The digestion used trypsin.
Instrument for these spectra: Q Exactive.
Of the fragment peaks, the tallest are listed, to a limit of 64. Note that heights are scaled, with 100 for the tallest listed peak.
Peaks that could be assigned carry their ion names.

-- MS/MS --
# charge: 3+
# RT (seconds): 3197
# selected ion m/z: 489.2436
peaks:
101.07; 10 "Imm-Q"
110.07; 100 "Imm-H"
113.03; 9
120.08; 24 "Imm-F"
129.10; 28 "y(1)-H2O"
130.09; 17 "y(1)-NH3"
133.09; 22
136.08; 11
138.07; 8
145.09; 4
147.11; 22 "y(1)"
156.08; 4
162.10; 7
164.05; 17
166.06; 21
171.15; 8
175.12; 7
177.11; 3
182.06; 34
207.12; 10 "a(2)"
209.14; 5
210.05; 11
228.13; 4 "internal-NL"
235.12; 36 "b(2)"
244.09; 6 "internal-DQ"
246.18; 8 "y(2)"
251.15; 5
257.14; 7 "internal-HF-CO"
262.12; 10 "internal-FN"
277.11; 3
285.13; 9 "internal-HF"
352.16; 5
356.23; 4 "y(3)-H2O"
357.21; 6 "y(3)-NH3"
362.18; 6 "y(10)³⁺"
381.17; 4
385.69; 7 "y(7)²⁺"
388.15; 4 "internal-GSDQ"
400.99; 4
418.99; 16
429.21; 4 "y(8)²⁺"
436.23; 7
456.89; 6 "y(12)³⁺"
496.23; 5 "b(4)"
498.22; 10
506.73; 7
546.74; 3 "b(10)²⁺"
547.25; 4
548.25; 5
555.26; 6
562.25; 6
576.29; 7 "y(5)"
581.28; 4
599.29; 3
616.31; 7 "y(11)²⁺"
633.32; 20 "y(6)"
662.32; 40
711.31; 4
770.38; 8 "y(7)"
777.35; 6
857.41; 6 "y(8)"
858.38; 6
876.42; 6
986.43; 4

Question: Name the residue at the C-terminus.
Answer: The residue is lysine (K).

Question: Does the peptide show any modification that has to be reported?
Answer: No.

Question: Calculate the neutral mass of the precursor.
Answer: By the relation M = (m/z − 1.00728) × 3, M is 1464.709 Da.

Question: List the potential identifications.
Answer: PHFNLSHGSDQVK (99%)